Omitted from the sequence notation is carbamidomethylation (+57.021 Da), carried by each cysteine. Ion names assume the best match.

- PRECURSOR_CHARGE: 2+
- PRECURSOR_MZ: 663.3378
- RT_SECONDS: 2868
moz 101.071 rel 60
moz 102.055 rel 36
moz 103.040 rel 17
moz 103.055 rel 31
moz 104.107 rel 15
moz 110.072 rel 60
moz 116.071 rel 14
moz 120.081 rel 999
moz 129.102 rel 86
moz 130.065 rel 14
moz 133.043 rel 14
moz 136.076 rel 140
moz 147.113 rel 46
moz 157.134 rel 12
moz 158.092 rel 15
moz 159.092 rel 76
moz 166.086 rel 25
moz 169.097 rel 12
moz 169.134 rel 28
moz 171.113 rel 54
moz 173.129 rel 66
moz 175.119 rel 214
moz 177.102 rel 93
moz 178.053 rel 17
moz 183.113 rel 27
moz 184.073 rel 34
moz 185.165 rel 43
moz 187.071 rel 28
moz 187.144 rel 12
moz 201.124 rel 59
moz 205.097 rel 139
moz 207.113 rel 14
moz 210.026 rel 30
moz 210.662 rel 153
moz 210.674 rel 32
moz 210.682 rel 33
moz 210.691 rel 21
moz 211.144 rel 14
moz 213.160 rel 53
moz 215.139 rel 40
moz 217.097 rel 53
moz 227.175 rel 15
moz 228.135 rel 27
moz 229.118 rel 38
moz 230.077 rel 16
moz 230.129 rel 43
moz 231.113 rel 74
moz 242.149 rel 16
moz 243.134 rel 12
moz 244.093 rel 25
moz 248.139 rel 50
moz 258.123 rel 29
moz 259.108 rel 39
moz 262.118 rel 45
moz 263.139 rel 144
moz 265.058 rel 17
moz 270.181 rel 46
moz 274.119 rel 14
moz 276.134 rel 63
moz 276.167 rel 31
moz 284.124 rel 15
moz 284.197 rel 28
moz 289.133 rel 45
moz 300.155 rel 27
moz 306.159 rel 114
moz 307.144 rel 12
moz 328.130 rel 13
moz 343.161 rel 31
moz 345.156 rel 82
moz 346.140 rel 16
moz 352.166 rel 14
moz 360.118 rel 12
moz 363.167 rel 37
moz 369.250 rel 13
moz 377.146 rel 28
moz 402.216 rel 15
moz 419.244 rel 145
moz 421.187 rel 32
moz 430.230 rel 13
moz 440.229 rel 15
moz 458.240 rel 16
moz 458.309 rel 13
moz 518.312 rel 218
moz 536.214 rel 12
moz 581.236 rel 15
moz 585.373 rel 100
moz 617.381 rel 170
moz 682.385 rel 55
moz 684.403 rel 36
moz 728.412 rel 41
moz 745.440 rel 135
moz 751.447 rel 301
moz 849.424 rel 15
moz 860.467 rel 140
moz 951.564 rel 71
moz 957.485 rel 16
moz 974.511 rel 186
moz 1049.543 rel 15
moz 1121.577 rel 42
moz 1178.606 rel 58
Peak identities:
175.119 y1 +R
306.159 y2 +M
419.244 y3 +I
518.312 y4 +V
617.381 y5 +V
745.440 y6 +Q
860.467 y7 +D
974.511 y8 +N
1121.577 y9 +F
1178.606 y10 +G
205.097 b2 +FG
352.166 b3 +F
581.236 b5 +ND
158.092 y1-NH3
289.133 y2-NH3
402.216 y3-NH3
728.412 y6-NH3
957.485 y8-NH3
177.102 a2
185.165 VI-CO internal
213.160 VI internal
228.135 QV internal
230.077 ND internal
244.093 DQ internal
262.118 FN internal
343.161 DQV internal
377.146 FND internal
101.071 imm(Q)
120.081 imm(F)
Assignment: FGFNDQVVIMR
ID confidence: almost certain
Alternative assignments: nothing close
Modifications: none | Elemental formula: C60H92N16O16S | Mass error: +0.9 ppm | Matched intensity: 52% | Backbone bonds with an ion: 10 of 10 | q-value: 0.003 | Precursor neutral mass: 1324.661 Da | Order not shown by the fragments: none

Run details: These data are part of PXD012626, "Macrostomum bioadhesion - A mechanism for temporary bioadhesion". The sample was obtained from Macrostomum lignano. The sample: strain: DV1; material: tail tissue; extract: deglycosylated. Proteolytic enzyme: trypsin. Tandem mass spectra were obtained on Q Exactive by means of HCD fragmentation.